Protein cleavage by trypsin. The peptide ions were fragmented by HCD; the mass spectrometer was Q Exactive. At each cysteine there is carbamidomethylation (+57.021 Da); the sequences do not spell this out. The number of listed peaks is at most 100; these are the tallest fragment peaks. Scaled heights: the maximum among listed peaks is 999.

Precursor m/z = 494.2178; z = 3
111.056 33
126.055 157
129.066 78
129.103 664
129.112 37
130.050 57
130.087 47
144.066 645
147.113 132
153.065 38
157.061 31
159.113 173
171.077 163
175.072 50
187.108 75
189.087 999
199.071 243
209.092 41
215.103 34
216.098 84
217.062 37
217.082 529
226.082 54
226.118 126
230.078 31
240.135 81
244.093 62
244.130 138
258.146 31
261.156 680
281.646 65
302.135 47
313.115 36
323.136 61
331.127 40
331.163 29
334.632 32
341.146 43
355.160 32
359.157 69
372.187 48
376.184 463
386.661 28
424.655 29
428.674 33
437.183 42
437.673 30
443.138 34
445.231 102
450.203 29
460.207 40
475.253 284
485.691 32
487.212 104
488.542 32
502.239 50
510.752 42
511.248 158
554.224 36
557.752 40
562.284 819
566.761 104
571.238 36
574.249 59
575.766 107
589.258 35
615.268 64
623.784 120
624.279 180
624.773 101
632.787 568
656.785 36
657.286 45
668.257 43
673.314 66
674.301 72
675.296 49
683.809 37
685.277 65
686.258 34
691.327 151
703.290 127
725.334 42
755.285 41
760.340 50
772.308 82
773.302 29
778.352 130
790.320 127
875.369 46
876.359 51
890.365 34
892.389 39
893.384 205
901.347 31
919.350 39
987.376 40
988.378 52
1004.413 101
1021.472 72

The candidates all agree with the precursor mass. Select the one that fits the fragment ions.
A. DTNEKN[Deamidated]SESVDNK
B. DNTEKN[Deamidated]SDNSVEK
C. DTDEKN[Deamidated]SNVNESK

Select A (DTNEKN[Deamidated]SESVDNK). Count the b and y ions that match: 17 for A, 11 for B and 6 for C.

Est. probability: 0.99
Peak annotations: y1-H2O (129.103), y1-NH3 (130.087), y1 (147.113), internal SV-CO (159.113), internal SV (187.108), a2 (189.087), b2-H2O (199.071), internal VD (215.103), internal TN (216.098), b2 (217.082), internal NE-H2O (226.082), internal DN (230.078), internal EK-H2O (240.135), internal NE (244.093), y2-NH3 (244.130), internal EK (258.146), y2 (261.156), y5++ (281.646), internal SVD (302.135), b3-H2O (313.115), b3 (331.127), internal KN[Deamidated]S (331.163), y3-NH3 (359.157), internal NEK (372.187), y3 (376.184), b7-H2O++ (386.661), b4-NH3 (443.138), internal EKN[Deamidated]S (460.207), y4 (475.253), internal NEKN[Deamidated] (487.212), prec-NH3+++ (488.542), y9-H2O++ (502.239), y9++ (511.248), y5 (562.284), y10-H2O++ (566.761), b5-NH3 (571.238), y10++ (575.766), y11-H2O++ (623.784), y11-NH3++ (624.279), y11++ (632.787), y6-H2O (673.314), y6-NH3 (674.301), a6 (675.296), b6-H2O (685.277), b6-NH3 (686.258), y6 (691.327), b6 (703.290), b7-H2O (772.308), b7-NH3 (773.302), y7 (778.352), b7 (790.320), y8-H2O (875.369), y8-NH3 (876.359), y8 (893.384), b8-H2O (901.347), b9-H2O (988.378), y9 (1021.472)